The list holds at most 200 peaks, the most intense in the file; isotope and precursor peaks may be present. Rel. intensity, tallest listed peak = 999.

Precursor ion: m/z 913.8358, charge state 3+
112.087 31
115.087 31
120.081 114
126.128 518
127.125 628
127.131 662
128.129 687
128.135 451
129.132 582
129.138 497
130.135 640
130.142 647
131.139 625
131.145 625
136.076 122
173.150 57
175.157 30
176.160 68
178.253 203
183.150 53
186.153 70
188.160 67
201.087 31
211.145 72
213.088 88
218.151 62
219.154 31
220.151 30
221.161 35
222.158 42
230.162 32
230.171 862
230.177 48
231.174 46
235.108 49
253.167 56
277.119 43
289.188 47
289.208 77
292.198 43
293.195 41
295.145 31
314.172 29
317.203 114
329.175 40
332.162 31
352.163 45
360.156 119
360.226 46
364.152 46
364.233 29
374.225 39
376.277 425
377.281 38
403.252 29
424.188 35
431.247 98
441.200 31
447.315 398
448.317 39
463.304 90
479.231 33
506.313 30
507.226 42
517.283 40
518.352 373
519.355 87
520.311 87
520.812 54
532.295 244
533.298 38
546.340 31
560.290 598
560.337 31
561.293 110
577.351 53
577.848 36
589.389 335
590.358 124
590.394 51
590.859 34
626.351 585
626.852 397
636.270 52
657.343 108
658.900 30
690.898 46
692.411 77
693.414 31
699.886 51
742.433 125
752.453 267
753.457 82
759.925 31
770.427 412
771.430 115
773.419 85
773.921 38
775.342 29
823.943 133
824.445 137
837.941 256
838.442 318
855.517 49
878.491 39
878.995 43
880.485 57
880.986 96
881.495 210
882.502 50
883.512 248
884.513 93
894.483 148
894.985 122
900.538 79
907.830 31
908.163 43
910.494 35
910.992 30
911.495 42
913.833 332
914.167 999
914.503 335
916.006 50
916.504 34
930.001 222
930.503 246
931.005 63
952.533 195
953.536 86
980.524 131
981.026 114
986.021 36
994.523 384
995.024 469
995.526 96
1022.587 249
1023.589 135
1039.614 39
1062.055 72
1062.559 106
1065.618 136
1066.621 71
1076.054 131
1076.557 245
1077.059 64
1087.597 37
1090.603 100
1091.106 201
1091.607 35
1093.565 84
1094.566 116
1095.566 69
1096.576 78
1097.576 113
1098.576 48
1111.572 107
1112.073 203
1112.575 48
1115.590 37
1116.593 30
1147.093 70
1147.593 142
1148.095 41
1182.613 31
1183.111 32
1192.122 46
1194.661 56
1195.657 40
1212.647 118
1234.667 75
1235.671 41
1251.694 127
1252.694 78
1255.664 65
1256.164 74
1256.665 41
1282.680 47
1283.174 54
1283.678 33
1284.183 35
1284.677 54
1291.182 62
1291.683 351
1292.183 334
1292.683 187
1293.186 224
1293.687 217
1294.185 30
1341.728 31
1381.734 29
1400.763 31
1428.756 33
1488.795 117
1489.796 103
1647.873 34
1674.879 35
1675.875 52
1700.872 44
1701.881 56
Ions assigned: 376.277 y_1 +K(+229.16), 447.315 y_2 +A, 518.352 y_3 +A, 589.389 y_4 +A, 752.453 y_5 +Y, 881.495 y_6 +E, 952.533 y_7 +A, 1065.618 y_8 +L, 1194.661 y_9 +E, 1341.728 y_10 +F, 1488.795 y_11 +F, 1700.872 y_13 +PD, 1090.603 y_17^2, 317.203 b_1 +(+229.16)-S, 374.225 b_2 +G, 431.247 b_3 +G, 560.290 b_4 +E, 657.343 b_5 +P, 770.427 b_6 +L, 883.512 b_7 +I, 1039.614 b_8 +R, 520.311 b_8^2, 1251.694 b_10 +PD, 626.351 b_10^2, 699.886 b_11^2 +F, 773.419 b_12^2 +F, 1674.879 b_13 +E, 837.941 b_13^2, 894.483 b_14^2 +L, 930.001 b_15^2 +A, 994.523 b_16^2 +E, 1076.054 b_17^2 +Y, 1111.572 b_18^2 +A, 1147.093 b_19^2 +A, 1182.613 b_20^2 +A, 1022.587 b_8-NH3, 1234.667 b_10-NH3, 1381.734 b_11-NH3, 289.208 a_1, 403.252 a_3, 532.295 a_4, 742.433 a_6, 855.517 a_7, 907.830 prec-H2O^3, 913.833 prec^3, 183.150 int(PL-CO), 201.087 int(AE), 211.145 int(PL), 213.088 int(PD), 235.108 int(YA), 277.119 int(FE), 295.145 int(FF), 314.172 int(ELA), 360.156 int(PDF), 364.152 int(AEY), 424.188 int(FFE), 507.226 int(PDFF), 636.270 int(PDFFE), 692.411 int(PLIRPD), 112.087 immonium R-NH3, 120.081 immonium F, 136.076 immonium Y, 230.171 cleaved tag, 126.128 reporter, 127.125 reporter, 127.131 reporter, 128.129 reporter, 128.135 reporter, 129.132 reporter, 129.138 reporter, 130.135 reporter, 130.142 reporter, 131.139 reporter, 131.145 reporter, 231.174 cleaved tag M+1, 377.281 y_1 M+1, 448.317 y_2 M+1, 519.355 y_3 M+1, 520.812 b_8^2 M+1, 533.298 a_4 M+1, 561.293 b_4 M+1, 590.394 y_4 M+1, 626.852 b_10^2 M+1, 693.414 int(PLIRPD) M+1, 753.457 y_5 M+1, 771.430 b_6 M+1, 773.921 b_12^2 M+1, 838.442 b_13^2 M+1, 882.502 y_6 M+1, 884.513 b_7 M+1, 894.985 b_14^2 M+1, 908.163 prec-H2O^3 M+1, 914.167 prec^3 M+1, 914.503 prec^3 M+2, 930.503 b_15^2 M+1, 931.005 b_15^2 M+2, 953.536 y_7 M+1, 995.024 b_16^2 M+1, 995.526 b_16^2 M+2, 1023.589 b_8-NH3 M+1, 1066.621 y_8 M+1, 1076.557 b_17^2 M+1, 1077.059 b_17^2 M+2, 1091.106 y_17^2 M+1, 1091.607 y_17^2 M+2, 1112.073 b_18^2 M+1, 1112.575 b_18^2 M+2, 1147.593 b_19^2 M+1, 1148.095 b_19^2 M+2, 1183.111 b_20^2 M+1, 1195.657 y_9 M+1, 1235.671 b_10-NH3 M+1, 1252.694 b_10 M+1, 1489.796 y_11 M+1, 1675.875 b_13 M+1, 1701.881 y_13 M+1
Candidate sequences:
- (+229.16)-SGGEPLIRPDFFELAEYAAAK(+229.16): 99%
Formula: C121[13C]8H197N27[15N]2O36
Monoisotopic mass: 2738.4685 Da
Error: +6.2 ppm
Intensity explained: 79%
Cleavages seen: 19 of 20
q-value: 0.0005
From protein: Mycofactocin maturase MftC (Dhaf_3352, B8G2M0)
Residues: 90-110
Observed mass: 2738.486 Da
Cleavage: one end was not made by the enzyme

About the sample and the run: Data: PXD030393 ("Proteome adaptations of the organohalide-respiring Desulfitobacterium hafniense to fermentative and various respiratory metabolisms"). Source organism: Desulfitobacterium hafniense DCB-2. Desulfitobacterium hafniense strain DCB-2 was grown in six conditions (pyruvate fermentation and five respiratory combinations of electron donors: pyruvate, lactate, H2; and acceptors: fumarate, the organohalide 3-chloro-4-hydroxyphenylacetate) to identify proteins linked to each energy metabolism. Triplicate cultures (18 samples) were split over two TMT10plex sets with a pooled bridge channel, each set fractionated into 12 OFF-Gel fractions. The sample: strain: DCB-2; material: cells; extract: OFF-Gel peptide fraction; fraction: 02. Digest: trypsin. Mass spectrometer: Orbitrap Fusion Lumos. Fragmentation method: HCD.